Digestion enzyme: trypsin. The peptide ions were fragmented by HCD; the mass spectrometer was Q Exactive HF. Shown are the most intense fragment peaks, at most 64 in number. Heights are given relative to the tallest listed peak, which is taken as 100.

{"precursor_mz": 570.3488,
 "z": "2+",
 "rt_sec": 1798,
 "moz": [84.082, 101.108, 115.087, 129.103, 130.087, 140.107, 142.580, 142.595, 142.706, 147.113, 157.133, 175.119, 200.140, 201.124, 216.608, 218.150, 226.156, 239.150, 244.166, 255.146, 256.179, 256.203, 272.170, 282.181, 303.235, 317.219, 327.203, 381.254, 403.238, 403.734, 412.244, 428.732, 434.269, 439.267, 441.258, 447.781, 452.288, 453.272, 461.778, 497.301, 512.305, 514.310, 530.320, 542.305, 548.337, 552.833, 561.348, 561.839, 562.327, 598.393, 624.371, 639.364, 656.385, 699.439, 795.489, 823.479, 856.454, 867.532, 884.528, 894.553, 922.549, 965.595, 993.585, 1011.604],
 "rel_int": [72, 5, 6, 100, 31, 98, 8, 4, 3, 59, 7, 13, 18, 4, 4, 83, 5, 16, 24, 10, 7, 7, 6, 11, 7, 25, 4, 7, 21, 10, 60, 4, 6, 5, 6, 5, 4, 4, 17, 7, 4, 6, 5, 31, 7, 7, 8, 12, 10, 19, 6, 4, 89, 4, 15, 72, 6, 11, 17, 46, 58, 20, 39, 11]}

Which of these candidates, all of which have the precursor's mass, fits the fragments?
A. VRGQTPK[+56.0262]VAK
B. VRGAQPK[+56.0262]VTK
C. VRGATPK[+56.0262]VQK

Choice A (VRGQTPK[+56.0262]VAK).

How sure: high, 90%
Explained peaks:
ion	m/z
y1	147.113
y2	218.150
y3	317.219
y5	598.393
y6	699.439
y8	884.528
b2	256.179
b4	441.258
b5	542.305
b6	639.364
b7	823.479
b7++	412.244
b8	922.549
b8++	461.778
b9	993.585
b9++	497.301
y1-H2O	129.103
y1-NH3	130.087
y2-H2O	200.140
y2-NH3	201.124
y9-NH3++	512.305
b2-NH3	239.150
b7-H2O++	403.238
b7-NH3++	403.734
a5	514.310
a7	795.489
a8	894.553
a9	965.595
parent-H2O++	561.348
parent-NH3++	561.839
PK[+56.0262] internal	282.181
PK[+56.0262]VA internal	452.288
Imm-K-NH3	84.082
Imm-K	101.108